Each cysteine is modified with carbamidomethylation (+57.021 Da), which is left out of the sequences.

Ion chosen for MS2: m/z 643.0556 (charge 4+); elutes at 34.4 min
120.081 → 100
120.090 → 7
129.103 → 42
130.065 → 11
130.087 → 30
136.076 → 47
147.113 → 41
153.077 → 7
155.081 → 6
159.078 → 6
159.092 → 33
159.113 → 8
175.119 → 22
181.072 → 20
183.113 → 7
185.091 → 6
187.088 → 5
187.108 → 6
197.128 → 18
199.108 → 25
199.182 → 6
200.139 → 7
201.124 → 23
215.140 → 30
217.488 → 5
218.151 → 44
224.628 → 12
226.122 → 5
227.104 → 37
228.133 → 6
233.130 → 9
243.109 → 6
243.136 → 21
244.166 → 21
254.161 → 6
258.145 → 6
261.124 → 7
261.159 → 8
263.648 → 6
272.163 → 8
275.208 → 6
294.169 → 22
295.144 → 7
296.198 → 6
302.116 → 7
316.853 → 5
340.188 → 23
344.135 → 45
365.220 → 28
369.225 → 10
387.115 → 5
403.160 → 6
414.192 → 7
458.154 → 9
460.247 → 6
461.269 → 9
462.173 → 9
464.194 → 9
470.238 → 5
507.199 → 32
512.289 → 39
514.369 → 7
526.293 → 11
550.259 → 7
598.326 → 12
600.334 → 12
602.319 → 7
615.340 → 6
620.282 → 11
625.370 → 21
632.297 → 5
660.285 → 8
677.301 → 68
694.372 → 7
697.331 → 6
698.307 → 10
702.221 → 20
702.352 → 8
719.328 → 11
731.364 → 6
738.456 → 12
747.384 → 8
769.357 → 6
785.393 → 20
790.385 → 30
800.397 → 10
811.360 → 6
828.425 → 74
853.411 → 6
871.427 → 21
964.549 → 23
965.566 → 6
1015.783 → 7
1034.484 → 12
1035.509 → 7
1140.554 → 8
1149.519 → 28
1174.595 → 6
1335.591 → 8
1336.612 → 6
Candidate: [+43.0058]-HYYIGIIETTWDYASDHGEKK [probable, 90%]
PTMs: carbamylation on the N-terminus
Calculated mass: 2568.1921 Da
Precursor error: +0.5 ppm
Intensity explained: 34%
Cleavages seen: 16 of 20
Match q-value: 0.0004
Taxon: Homo sapiens
Neutral mass: 2568.193 Da
Order not fixed by the main ion series: I7-E8, S15-D16, G18-E19
Labelled peaks:
mz,ion
129.10,y(1)-H2O
130.09,y(1)-NH3
136.08,imm. Y
147.11,y(1)
153.08,a(1)
159.09,imm. W
181.07,b(1)
275.21,y(2)
344.14,b(2)
403.16,TWD internal
461.27,y(4)
507.20,b(3)
598.33,y(5)
620.28,b(4)
677.30,b(5)
769.36,y(13)++
790.39,b(6)
800.40,y(7)
853.41,y(8)-H2O
871.43,y(8)
1034.48,y(9)
1149.52,y(10)
1335.59,y(11)

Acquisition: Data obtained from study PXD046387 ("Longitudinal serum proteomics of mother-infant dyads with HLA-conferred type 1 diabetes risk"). The sample material stems from Homo sapiens. For digestion, trypsin was used. Instrument: Q Exactive HF, HCD.